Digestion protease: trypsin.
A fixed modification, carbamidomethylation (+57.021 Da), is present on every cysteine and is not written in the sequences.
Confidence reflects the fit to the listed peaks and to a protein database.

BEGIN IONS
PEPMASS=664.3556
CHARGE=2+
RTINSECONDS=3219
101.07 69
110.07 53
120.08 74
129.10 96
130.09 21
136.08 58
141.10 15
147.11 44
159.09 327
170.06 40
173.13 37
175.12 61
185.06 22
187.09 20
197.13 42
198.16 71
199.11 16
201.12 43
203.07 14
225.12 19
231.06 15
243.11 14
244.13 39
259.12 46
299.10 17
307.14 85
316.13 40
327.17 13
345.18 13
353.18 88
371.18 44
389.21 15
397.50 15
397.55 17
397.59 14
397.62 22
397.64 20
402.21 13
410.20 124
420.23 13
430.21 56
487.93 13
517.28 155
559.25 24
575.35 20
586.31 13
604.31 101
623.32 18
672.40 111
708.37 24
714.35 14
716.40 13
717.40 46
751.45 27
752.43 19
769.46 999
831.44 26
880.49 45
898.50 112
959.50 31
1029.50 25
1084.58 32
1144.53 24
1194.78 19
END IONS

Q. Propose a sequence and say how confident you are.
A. {"SGVWEPPSVTLR": "99%"}

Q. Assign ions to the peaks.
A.
mz,ion
175.12,y1
575.35,y5
672.40,y6
769.46,y7
898.50,y8
1084.58,y9
244.13,b3
430.21,b4
559.25,b5
751.45,y7-H2O
752.43,y7-NH3
880.49,y8-H2O
402.21,a4
173.13,VT-CO internal
201.12,VT internal
316.13,WE internal
159.09,imm. W